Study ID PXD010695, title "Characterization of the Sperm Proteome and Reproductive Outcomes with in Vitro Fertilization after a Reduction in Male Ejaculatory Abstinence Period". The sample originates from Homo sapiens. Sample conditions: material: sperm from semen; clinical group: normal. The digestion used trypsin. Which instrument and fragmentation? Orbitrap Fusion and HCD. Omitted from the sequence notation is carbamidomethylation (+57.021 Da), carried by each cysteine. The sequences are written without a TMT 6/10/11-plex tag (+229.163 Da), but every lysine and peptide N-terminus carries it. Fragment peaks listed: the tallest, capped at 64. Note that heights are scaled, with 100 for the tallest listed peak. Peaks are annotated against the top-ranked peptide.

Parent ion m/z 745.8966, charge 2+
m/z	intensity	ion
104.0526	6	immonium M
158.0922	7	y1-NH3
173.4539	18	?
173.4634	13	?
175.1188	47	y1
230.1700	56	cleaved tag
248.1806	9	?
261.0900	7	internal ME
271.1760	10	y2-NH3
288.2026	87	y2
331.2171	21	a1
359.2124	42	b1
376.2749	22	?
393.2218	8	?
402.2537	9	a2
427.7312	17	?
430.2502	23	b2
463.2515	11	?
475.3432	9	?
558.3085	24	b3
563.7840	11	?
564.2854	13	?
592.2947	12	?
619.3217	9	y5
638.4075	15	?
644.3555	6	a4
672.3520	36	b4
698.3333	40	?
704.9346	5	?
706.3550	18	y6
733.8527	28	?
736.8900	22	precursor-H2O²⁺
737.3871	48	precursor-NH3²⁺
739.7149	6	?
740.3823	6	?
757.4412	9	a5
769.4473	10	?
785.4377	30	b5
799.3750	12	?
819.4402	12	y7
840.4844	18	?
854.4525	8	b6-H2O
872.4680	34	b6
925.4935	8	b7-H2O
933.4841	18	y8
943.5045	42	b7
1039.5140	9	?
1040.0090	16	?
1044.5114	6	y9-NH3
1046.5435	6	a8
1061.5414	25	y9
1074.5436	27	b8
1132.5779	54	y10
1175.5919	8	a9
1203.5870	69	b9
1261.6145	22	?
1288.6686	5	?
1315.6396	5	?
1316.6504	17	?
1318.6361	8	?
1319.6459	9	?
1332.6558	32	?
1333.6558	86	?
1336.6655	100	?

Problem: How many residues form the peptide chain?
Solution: 11 residues in total.

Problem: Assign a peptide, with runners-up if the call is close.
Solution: EAQNLSAMEIR
Estimated confidence: 0.99

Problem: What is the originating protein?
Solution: Isoleucine--tRNA ligase, mitochondrial (IARS2, Q9NSE4), residues 171 to 181.

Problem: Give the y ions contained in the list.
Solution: y1, y2, y5, y6, y7, y8, y9 and y10.